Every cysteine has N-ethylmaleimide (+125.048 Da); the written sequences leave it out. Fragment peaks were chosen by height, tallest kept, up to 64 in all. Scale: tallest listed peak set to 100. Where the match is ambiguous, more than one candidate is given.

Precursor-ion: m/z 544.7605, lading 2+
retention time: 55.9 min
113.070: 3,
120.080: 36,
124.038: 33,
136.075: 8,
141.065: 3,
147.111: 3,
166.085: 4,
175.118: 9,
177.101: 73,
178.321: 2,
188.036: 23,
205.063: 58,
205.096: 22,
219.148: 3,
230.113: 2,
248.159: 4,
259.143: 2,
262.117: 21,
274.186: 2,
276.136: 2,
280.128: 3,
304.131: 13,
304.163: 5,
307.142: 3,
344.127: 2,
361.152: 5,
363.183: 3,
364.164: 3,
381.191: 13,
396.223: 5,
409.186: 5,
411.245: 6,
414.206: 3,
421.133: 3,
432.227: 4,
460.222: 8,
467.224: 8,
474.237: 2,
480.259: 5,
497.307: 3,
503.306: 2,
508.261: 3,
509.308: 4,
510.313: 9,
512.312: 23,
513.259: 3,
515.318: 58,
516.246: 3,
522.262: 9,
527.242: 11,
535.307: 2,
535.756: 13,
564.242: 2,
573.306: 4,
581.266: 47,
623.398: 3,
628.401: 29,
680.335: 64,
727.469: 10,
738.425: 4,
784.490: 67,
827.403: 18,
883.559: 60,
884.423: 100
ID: GFGFVNYER [0.99]
Molecular formula: C51H69N13O14; Mass error: -2.1 ppm; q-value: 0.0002; Measured neutral mass: 1087.506 Da
Matched peaks: 120.08 -> imm(F), 136.08 -> imm(Y), 175.12 -> y1, 177.10 -> a2, 205.10 -> b2, 262.12 -> b3, 304.16 -> y2, 381.19 -> a4, 409.19 -> b4, 414.21 -> y6^2, 467.22 -> y3, 480.26 -> a5, 508.26 -> b5, 516.25 -> y8^2, 535.76 -> precursor-H2O^2, 564.24 -> y4-NH3, 581.27 -> y4, 680.34 -> y5, 827.40 -> y6, 884.42 -> y7

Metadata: The study's record names Yarrowia lipolytica and Rhodotorula toruloides. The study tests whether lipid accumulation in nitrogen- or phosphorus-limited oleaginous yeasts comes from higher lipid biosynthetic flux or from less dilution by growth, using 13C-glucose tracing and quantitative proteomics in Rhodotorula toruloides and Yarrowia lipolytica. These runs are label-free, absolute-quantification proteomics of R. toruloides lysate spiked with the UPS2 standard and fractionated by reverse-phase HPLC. Experimental condition: strain: IFO0880; material: cells; method: label-free data-dependent acquisition, Orbitrap Fusion Lumos. The protease used was trypsin. Frag. method: HCD.